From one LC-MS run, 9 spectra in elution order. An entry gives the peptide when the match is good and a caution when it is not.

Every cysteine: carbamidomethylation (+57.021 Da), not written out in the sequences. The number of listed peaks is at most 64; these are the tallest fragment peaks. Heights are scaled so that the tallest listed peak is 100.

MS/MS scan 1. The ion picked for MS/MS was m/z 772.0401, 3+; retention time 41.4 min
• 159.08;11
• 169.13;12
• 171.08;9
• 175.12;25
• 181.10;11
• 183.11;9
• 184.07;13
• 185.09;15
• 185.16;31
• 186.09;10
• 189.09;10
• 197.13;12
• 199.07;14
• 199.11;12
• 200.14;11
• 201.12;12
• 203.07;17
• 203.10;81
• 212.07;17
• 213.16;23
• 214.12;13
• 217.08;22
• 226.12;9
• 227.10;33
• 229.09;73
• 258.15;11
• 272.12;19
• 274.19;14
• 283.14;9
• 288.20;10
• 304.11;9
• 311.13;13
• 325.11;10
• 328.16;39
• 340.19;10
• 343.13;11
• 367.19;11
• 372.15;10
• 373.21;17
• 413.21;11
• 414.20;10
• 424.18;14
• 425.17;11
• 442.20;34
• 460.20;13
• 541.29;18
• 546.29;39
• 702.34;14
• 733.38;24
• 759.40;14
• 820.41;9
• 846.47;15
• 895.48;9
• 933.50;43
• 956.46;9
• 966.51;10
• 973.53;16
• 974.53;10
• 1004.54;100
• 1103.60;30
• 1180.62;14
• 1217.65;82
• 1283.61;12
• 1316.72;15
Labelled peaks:
y2-H2O	185.09
y2	203.10
b3	272.12
b5-H2O	442.20
b5	460.20
b17++	820.41
Assignment: VGDSTPVSEKPVSAAVDANASESP (weak, 60%); else anything else (weak, 40%)

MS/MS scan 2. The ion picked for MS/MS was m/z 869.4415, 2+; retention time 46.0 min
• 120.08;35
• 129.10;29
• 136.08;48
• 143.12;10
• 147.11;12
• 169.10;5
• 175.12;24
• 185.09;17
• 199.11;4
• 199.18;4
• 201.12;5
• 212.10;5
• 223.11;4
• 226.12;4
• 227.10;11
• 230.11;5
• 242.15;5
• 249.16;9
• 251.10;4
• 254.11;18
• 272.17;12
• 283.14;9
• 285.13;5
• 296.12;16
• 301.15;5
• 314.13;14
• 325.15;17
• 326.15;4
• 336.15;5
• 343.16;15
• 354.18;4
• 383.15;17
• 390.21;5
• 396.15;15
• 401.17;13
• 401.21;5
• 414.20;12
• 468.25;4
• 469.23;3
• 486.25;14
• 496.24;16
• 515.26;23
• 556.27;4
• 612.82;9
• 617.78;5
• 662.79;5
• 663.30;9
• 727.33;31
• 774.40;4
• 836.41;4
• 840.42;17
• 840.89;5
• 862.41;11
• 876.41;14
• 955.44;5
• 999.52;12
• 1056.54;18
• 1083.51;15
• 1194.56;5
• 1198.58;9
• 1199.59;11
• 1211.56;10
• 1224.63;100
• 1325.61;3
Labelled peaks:
y1	175.12
b2	185.09
int(GPG)	212.10
int(PAG)	226.12
int(AGPG)	283.14
b3-H2O	296.12
b3	314.13
b4-H2O	383.15
y4	390.21
b4	401.17
b5-H2O	496.24
y14++	612.82
y8	774.40
b9	836.41
y11	999.52
y12	1056.54
y14	1224.63
Assignment: SPESLPAGPGAAALEGGTR (very strong, 99%)

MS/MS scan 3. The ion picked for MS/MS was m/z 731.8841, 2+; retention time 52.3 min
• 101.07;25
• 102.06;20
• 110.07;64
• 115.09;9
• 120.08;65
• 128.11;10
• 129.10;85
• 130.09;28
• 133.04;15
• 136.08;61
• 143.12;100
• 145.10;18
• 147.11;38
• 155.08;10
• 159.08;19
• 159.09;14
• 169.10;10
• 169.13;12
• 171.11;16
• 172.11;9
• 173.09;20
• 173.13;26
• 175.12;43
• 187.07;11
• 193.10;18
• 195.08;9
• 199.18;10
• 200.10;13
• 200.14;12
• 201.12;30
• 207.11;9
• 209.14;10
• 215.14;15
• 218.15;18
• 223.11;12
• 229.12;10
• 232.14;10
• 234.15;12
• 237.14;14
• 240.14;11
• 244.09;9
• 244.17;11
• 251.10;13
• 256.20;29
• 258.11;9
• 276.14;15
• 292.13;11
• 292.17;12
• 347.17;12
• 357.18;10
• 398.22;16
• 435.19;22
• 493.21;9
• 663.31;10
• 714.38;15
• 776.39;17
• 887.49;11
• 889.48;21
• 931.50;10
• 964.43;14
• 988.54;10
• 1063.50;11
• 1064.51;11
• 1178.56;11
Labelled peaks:
a1	101.07
E immonium	102.06
F immonium	120.08
a2	172.11
y1	175.12
b2	200.10
b3	347.17
y6	663.31
y7	776.39
b8	887.49
y8	889.48
y9	988.54
Assignment: QAFQVILSESANR (very strong, 99%)

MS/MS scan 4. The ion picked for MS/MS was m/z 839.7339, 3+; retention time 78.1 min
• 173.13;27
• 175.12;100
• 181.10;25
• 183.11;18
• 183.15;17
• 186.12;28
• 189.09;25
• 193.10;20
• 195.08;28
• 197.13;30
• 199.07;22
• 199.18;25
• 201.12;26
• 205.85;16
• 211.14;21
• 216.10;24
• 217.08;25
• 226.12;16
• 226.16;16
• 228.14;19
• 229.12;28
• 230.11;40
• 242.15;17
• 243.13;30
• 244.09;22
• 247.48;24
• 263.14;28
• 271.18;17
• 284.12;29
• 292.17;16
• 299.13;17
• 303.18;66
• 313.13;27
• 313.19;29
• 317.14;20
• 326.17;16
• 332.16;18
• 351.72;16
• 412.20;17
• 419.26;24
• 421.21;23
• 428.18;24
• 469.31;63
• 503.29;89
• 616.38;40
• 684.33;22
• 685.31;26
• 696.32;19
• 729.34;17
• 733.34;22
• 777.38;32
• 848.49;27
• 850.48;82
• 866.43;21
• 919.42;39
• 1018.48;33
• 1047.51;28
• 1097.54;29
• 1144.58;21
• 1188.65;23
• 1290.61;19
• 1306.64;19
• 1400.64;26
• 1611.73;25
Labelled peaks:
y1	175.12
int(IGA)	242.15
y3	303.18
y5	503.29
y6	616.38
b7	733.34
y8	850.48
b8	919.42
b9	1018.48
y10	1097.54
y13	1400.64
Assignment: KTSETEGWVVSSESCSFLSIGAR (strong, 90%)

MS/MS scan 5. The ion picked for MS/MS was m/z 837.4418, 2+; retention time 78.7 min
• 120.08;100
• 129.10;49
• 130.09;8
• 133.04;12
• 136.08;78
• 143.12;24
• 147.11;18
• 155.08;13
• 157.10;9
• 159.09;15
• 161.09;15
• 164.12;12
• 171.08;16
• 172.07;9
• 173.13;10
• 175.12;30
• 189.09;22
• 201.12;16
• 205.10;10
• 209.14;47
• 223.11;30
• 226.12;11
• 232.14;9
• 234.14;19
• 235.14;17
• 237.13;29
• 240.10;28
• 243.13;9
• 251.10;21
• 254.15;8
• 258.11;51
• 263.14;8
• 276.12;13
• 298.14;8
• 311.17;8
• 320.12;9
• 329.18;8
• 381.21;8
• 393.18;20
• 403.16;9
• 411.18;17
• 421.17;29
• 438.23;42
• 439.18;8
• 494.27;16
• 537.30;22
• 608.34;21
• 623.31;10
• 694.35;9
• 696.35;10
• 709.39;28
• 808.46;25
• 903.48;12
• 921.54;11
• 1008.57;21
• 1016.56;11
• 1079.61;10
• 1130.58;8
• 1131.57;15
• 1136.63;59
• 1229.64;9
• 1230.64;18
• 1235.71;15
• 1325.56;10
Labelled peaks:
F immonium	120.08
y1-H2O	129.10
y1-NH3	130.09
Y immonium	136.08
y1	147.11
int(VG)	157.10
a2	161.09
b2-H2O	171.08
int(SI-CO)	173.13
b2	189.09
int(SI)	201.12
int(GF)	205.10
int(SY-CO)	223.11
y2	234.14
int(YV-CO)	235.14
int(SY)	251.10
b3-H2O	258.11
int(YV)	263.14
b3	276.12
int(GASI)	329.18
y3	381.21
a4	411.18
b4-H2O	421.17
y4	438.23
b4	439.18
y5	537.30
y6	608.34
y7	709.39
y8	808.46
y9	921.54
y10	1008.57
y11	1079.61
y12	1136.63
y13	1235.71
Assignment: TSSYVGASIVTAVGFSK (very strong, 99%)

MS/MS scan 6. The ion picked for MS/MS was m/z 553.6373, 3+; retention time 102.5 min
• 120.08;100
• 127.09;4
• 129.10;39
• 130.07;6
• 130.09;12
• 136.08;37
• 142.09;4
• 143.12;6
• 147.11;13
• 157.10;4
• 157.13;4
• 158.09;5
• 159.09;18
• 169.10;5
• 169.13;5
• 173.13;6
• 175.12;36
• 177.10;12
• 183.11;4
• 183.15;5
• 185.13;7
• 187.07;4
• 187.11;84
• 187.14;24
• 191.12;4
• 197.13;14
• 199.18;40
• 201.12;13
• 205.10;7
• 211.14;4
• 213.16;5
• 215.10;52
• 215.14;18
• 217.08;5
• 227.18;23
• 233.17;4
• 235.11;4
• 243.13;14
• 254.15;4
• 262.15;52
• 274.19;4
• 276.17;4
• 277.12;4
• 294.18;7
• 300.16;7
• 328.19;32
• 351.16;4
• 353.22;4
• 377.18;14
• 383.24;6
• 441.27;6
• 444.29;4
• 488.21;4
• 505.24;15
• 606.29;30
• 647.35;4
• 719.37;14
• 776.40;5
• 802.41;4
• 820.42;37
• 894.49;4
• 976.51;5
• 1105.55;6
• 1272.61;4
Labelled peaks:
int(GV-CO)	129.10
int(GV)	157.10
y1-NH3	158.09
int(VT-CO)	173.13
y1	175.12
int(VT-H2O)	183.11
int(EG)	187.07
a2	187.11
int(TL-CO)	187.14
int(TL-H2O)	197.13
int(LL-CO)	199.18
int(VT)	201.12
int(VL)	213.16
b2	215.10
int(TL)	215.14
int(LL)	227.18
int(LE)	243.13
y2	262.15
int(LEG)	300.16
b3	328.19
y3	377.18
b4	441.27
y4-NH3	488.21
y4	505.24
y5	606.29
y6	719.37
y7-H2O	802.41
y7	820.42
y9	976.51
y10	1105.55
Assignment: DVLLLEGVTLTQDSR (very strong, 99%)

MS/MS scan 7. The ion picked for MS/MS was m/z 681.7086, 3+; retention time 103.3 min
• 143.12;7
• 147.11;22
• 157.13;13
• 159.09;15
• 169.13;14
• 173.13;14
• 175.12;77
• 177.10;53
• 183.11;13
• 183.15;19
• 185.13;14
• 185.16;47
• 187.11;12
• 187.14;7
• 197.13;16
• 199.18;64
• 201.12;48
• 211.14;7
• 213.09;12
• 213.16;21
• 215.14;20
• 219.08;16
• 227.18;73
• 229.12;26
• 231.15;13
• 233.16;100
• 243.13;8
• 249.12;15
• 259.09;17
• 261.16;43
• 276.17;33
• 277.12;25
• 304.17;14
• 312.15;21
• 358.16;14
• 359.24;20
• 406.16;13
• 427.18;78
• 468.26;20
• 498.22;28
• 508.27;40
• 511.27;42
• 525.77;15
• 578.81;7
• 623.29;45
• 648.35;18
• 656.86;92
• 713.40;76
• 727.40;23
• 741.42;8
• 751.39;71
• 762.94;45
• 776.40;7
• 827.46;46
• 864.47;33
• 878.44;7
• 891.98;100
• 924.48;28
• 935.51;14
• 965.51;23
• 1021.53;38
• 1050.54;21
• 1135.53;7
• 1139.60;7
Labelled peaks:
y1	175.12
a2	233.16
b2	261.16
int(EEV)	358.16
y3	359.24
int(FEE)	406.16
y10++	578.81
y12-NH3++	648.35
y12++	656.86
y13++	713.40
y7	727.40
y14++	762.94
y15++	827.46
y16++	891.98
y17++	965.51
y10-NH3	1139.60
Assignment: LFEEVLGVICRPAAEALR (very strong, 99%)

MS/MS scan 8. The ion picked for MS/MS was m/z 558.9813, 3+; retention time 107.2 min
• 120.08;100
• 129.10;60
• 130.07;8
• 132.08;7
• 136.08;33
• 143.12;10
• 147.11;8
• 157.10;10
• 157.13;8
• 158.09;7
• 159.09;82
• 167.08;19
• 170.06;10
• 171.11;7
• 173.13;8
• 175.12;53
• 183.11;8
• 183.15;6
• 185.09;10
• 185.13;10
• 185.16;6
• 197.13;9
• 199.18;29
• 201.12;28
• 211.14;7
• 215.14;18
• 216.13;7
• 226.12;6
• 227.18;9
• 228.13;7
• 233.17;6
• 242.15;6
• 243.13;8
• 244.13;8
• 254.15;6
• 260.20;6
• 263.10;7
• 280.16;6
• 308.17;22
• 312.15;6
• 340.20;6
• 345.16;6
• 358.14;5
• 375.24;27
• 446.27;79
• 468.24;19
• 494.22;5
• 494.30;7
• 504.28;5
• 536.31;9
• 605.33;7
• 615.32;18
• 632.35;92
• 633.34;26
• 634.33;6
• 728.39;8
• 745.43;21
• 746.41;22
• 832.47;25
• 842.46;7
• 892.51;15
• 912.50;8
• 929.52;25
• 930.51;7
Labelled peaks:
F immonium	120.08
int(PS-CO)	157.10
y1-NH3	158.09
W immonium	159.09
int(PS-H2O)	167.08
int(SL-CO)	173.13
y1	175.12
int(SL-H2O)	183.11
int(LP-CO)	183.15
int(PS)	185.09
int(SL)	201.12
int(LP)	211.14
a2	215.14
int(KD-CO)	216.13
b2	243.13
int(KD)	244.13
int(DF)	263.10
int(WAS)	345.16
y3	375.24
y4	446.27
b4-H2O	468.24
int(LKDF)	504.28
b5-H2O	615.32
y5	632.35
b6-H2O	728.39
y6	745.43
b6	746.41
y7	832.47
y8	929.52
Assignment: ELKDFLPSLWASIR (very strong, 99%)

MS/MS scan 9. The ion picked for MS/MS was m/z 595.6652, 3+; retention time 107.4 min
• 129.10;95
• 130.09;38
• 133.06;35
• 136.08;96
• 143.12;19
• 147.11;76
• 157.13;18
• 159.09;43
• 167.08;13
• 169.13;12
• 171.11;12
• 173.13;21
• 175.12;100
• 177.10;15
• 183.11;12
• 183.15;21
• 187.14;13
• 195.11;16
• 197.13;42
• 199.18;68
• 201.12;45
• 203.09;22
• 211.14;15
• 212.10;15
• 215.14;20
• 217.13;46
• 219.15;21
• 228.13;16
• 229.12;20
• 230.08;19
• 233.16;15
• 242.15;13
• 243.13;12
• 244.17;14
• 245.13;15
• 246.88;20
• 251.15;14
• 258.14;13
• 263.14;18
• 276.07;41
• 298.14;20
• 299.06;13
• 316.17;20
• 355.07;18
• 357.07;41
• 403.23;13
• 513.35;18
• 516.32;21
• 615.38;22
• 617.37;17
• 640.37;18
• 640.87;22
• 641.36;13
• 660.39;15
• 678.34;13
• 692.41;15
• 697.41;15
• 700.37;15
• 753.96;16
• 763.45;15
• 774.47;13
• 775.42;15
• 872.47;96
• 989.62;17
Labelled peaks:
b2-H2O	167.08
y1	175.12
y3	403.23
y4	516.32
y5	615.38
y6	775.42
y7	872.47
Assignment: SPFQLVQIPCVIVER (strong, 90%)

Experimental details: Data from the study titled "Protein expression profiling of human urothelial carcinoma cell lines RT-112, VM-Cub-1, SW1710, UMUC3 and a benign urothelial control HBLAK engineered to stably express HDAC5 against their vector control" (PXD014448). Species of origin: Homo sapiens. Experimental condition: strain: SW1710; material: cultured cells; genotype: empty vector control; health: urothelial carcinoma; medium: DMEM GlutaMAX with 10% fetal calf serum. The proteins had been digested by trypsin. Acquisition details: instrument Q Exactive, fragmentation HCD.